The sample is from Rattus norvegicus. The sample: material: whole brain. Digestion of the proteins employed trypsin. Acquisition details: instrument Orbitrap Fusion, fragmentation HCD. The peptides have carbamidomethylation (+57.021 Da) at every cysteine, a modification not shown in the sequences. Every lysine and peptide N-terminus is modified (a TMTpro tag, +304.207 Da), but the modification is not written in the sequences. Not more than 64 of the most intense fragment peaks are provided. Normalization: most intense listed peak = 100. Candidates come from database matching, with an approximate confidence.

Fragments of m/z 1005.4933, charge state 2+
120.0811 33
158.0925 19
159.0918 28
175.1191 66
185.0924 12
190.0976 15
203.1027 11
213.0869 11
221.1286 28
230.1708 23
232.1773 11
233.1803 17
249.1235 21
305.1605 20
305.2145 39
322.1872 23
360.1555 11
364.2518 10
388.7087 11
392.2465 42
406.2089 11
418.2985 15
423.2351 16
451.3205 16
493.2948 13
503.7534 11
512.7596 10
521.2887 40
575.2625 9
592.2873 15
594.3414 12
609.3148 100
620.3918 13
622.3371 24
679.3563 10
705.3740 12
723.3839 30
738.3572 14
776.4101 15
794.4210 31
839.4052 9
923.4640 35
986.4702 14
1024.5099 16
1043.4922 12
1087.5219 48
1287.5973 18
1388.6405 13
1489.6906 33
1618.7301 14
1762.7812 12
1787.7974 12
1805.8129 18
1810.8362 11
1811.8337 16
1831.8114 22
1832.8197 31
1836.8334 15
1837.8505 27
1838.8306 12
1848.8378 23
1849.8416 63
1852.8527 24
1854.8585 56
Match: SETTAETFTEWTFR (99%)
Modifications: only the fixed ones; Elemental formula: C84[13C]7H133N19[15N]2O30; Calculated mass: 2008.9703 Da; Error: +0.9 ppm; Explained intensity: 62%; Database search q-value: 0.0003; Protein match: Sodium channel regulatory subunit beta-1 (Scn1b, Q00954); Organism: Rattus norvegicus
Fragment annotation: 175.1191: y1+ | 322.1872: y2+ | 423.2351: y3+ | 609.3148: y4+ | 738.3572: y5+ | 839.4052: y6+ | 986.4702: y7+ | 1087.5219: y8+ | 1287.5973: y10+ | 1388.6405: y11+ | 1489.6906: y12+ | 1618.7301: y13+ | 392.2465: b1+ | 521.2887: b2+ | 622.3371: b3+ | 723.3839: b4+ | 794.4210: b5+ | 923.4640: b6+ | 1024.5099: b7+ | 158.0925: y1-NH3+ | 305.1605: y2-NH3+ | 406.2089: y3-NH3+ | 592.2873: y4-NH3+ | 705.3740: b4-H2O+ | 776.4101: b5-H2O+ | 364.2518: a1+ | 493.2948: a2+ | 594.3414: a3+ | 185.0924: int. TT-H2O | 203.1027: int. TT | 221.1286: int. TF-CO | 249.1235: int. TF | 120.0811: F immonium | 159.0918: W immonium | 305.2145: intact tag